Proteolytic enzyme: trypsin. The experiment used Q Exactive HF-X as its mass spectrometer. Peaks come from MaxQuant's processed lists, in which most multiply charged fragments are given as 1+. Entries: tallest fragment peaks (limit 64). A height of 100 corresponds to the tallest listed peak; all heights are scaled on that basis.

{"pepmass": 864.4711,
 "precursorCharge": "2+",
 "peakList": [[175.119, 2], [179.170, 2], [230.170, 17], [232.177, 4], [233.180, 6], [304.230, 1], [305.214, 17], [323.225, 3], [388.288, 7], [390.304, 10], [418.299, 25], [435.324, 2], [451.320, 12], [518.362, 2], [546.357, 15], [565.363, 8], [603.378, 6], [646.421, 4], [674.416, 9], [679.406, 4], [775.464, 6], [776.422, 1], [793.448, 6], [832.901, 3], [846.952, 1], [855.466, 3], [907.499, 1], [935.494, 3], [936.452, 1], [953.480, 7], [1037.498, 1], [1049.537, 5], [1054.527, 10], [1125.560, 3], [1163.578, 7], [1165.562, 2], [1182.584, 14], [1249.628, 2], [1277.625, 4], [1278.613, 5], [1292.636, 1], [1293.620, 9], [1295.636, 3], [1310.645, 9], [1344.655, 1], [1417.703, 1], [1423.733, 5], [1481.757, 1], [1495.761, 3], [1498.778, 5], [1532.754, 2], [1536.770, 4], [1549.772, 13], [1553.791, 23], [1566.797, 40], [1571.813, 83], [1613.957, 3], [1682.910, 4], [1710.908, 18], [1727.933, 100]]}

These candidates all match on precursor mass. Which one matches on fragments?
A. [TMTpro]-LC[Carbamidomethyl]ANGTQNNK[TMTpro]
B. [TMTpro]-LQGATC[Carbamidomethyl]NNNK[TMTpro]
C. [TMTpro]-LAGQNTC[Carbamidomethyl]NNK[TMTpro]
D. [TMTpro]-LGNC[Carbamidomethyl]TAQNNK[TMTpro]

Answer: B, [TMTpro]-LQGATC[Carbamidomethyl]NNNK[TMTpro]. Totals of matched b and y ions: 8 for A, 18 for B, 12 for C and 8 for D.

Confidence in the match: 99%
Matched peaks: {"precursor": 1727.933, "b1": 418.299, "tag ion": 305.214, "b2": 546.357, "y8": 1182.584, "y1": 451.320, "y6": 1054.527, "a1": 390.304, "y9": 1310.645, "b4": 674.416, "y9-NH3": 1293.620, "y2": 565.363, "y5": 953.480, "b8": 1163.578, "y4": 793.448, "b3": 603.378, "b5": 775.464, "b7": 1049.537, "b9": 1277.625, "y3": 679.406, "a4": 646.421, "precursor-H2O 2+": 855.466, "y7": 1125.560, "b6": 935.494, "a2": 518.362, "y8-NH3": 1165.562, "a9": 1249.628, "y5-NH3": 936.452, "y4-NH3": 776.422, "y9-H2O": 1292.636, "a6": 907.499, "y6-NH3": 1037.498}